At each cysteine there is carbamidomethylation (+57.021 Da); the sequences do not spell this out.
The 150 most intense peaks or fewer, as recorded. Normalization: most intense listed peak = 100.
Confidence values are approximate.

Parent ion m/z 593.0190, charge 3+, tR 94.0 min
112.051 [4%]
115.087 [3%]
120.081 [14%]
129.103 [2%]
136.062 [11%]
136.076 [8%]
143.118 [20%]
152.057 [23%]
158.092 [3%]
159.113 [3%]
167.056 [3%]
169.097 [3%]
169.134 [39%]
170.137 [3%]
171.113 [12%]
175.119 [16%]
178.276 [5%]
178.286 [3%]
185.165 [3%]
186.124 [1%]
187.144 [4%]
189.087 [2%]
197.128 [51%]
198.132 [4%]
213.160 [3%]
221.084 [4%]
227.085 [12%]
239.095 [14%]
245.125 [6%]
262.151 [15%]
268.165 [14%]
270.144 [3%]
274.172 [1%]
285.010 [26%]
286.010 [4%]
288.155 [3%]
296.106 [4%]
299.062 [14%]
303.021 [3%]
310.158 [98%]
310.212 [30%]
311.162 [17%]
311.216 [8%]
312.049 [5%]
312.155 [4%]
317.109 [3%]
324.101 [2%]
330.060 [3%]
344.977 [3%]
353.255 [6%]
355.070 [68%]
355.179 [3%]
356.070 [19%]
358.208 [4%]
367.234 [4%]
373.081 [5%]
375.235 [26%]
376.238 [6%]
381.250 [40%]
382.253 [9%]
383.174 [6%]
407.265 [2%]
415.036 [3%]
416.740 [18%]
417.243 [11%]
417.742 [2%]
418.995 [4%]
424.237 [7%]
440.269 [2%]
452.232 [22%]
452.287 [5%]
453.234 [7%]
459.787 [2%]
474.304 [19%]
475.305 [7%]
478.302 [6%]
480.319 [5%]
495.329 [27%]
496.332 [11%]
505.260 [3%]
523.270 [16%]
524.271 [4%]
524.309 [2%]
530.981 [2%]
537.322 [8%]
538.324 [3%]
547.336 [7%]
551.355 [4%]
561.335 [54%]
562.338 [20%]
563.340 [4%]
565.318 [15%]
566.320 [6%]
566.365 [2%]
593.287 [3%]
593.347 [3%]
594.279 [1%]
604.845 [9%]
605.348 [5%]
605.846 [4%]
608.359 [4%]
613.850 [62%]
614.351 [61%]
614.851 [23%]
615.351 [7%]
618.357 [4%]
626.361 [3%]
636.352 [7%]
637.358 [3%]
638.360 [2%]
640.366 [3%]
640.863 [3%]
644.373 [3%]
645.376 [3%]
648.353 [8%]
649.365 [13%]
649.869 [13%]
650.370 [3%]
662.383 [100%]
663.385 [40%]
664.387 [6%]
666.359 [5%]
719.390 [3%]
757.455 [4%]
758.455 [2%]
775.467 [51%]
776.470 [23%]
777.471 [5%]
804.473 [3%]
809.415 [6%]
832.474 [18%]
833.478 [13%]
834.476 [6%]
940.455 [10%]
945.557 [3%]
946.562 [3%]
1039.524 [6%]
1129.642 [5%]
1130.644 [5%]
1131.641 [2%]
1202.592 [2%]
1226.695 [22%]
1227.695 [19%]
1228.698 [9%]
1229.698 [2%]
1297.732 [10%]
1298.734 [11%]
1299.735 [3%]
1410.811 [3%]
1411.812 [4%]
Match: VAPVIAPK[+226.0776]ITSVISR, probability 90%
Mods: biotinylation on K8 | Molecular formula: C81H141N21O21S | Calculated mass: 1776.0332 Da | Precursor mass error: +1.1 ppm | Matched intensity: 57% | Backbone bonds with an ion: 13 of 14 | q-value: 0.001
Peaks accounted for:
- y6, 662.38
- y9^2, 613.85
- y9^2 13C, 614.35
- y5, 561.34
- y7, 775.47
- int. APVI, 381.25
- y6 13C, 663.39
- int. PVI, 310.21
- y3, 375.24
- y7 13C, 776.47
- y9^2 13C2, 614.85
- y9, 1226.70
- y5 13C, 562.34
- a2, 143.12
- y9 13C, 1227.70
- y4, 474.30
- int. PVIAPK[+226.0776], 832.47
- y1, 175.12
- int. APK[+226.0776], 523.27
- y8^2, 565.32
- y2, 262.15
- b3, 268.17
- y10^2 13C, 649.87
- y10^2, 649.37
- int. PVIAPK[+226.0776] 13C, 833.48
- b2, 171.11
- y10 13C, 1298.73
- y10, 1297.73
- y9 13C2, 1228.70
- int. APVI 13C, 382.25
- y9-H2O^2, 604.85
- int. PVI 13C, 311.22
- int. IAPK[+226.0776], 636.35
- y9^2 13C3, 615.35
- y4 13C, 475.31
- y6 13C2, 664.39
- y3 13C, 376.24
- int. PVIAP, 478.30
- y2-NH3, 245.13
- int. PVIAPK[+226.0776] 13C2, 834.48
- y7 13C2, 777.47
- y8, 1129.64
- b5, 480.32
- int. PK[+226.0776]IT, 666.36
- y8 13C, 1130.64
- y9-H2O^2 13C, 605.35
- b4, 367.23
- y3-NH3, 358.21
- int. APK[+226.0776] 13C, 524.27
- b6, 551.36
- y7-H2O, 757.46
- y9-H2O^2 13C2, 605.85
- y11 13C, 1411.81
- y5 13C2, 563.34
- y10^2 13C2, 650.37
- int. IAPK[+226.0776] 13C, 637.36
- y6-H2O, 644.37
- y10 13C2, 1299.74
- int. TSV, 288.16
- y11, 1410.81
- int. TSV-H2O, 270.14
- y10-H2O^2, 640.37
- y6-H2O 13C, 645.38
- y1-NH3, 158.09
- y10-H2O^2 13C, 640.86
- y8 13C2, 1131.64
- y9 13C3, 1229.70
- y7-H2O 13C, 758.46
- int. IAPK[+226.0776] 13C2, 638.36

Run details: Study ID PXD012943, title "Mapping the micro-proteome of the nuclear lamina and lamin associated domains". Organism of origin: Mus musculus. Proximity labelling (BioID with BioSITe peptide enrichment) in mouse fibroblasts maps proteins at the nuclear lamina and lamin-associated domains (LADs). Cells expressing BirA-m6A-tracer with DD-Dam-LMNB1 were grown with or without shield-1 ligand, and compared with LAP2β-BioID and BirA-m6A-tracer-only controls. Cleavage enzyme: trypsin. Note that the data were acquired on LTQ Orbitrap with HCD fragmentation.